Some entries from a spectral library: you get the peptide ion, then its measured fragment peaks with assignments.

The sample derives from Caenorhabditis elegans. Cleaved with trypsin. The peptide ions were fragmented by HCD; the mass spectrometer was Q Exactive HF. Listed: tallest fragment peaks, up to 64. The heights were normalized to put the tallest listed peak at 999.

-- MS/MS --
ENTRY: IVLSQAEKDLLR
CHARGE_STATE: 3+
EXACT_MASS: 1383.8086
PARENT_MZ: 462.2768
mz,RelativeIntensity,assignment
101.071,39,imm(Q)
110.072,36,
120.081,94,
129.102,19,
136.076,31,
167.055,108,
173.129,12,
175.119,47,y1+
185.165,201,a2+
200.140,11,
201.123,17,
213.160,46,b2+
216.097,12,
219.149,35,
223.064,16,
225.043,32,
252.111,10,
341.019,47,
359.028,999,
401.287,34,y3+
429.088,390,
445.119,52,
477.768,11,y8-H2O++
478.267,54,y8-NH3++
486.776,17,y8++
503.770,16,
516.315,18,y4+
530.293,80,y9++
551.291,13,
586.748,11,
586.835,111,y10++
636.370,14,y11++
636.803,17,
636.889,11,
637.312,18,
644.407,35,y5+
676.399,12,
773.447,33,y6+
844.486,55,y7+
845.505,13,
972.539,12,y8+
1059.580,20,y9+
Posterior probability: 0.99

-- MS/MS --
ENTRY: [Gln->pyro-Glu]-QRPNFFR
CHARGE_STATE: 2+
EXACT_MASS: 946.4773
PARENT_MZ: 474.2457
mz,RelativeIntensity,assignment
68.711,103,
68.715,291,
70.065,325,imm(P)
72.078,18,
72.081,312,
74.060,24,
84.044,105,a1+
84.081,190,
86.096,999,
87.055,20,imm(N)
101.071,57,imm(Q)
102.055,99,
104.052,66,
110.071,133,
112.087,92,imm(R-NH3)
115.086,34,
116.071,17,
120.074,20,
120.081,404,imm(F)
129.066,22,
129.102,285,
130.086,74,
136.076,244,
143.118,138,
147.113,111,
157.134,24,
158.092,36,y1-NH3+
159.091,38,
171.112,31,
173.128,34,
175.119,333,y1+
185.164,30,
187.144,21,
195.088,18,
199.181,146,
207.112,84,
212.102,24,
213.160,37,
235.106,30,
240.145,99,a2+
244.127,19,
260.194,36,
268.140,221,b2+
272.168,23,
322.186,24,y2+
332.163,31,y5-NH3++
340.681,122,y5++
345.103,19,
469.252,33,y3+
479.235,35,b4+
498.338,31,
597.408,21,
626.298,71,b5+
680.349,221,y5+
712.432,38,
720.375,30,
736.404,102,
745.370,32,
773.373,27,b6+
Posterior probability: 0.90

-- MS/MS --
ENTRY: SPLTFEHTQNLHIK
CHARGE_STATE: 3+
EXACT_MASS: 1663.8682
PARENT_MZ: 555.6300
mz,RelativeIntensity,assignment
120.081,289,imm(F)
129.102,556,y1-H2O+
130.086,340,y1-NH3+
136.076,275,
147.113,450,y1+
157.097,999,a2+
175.119,92,
183.150,370,int PL-CO
185.092,619,b2+
187.144,114,
199.181,153,
211.144,130,int PL
221.128,104,int TF-CO
229.283,89,
249.124,115,int TF
251.151,91,int LH
260.197,258,y2+
280.167,109,b3-H2O+
486.776,89,y8-H2O++
495.771,84,y8++
560.294,153,y9++
611.800,100,
624.379,84,y5+
675.348,132,b6+
684.357,373,y11++
689.341,101,
740.904,342,y12++
752.437,95,y6+
853.490,117,y7+
884.354,131,
990.555,92,y8+
1181.615,98,
Posterior probability: 0.99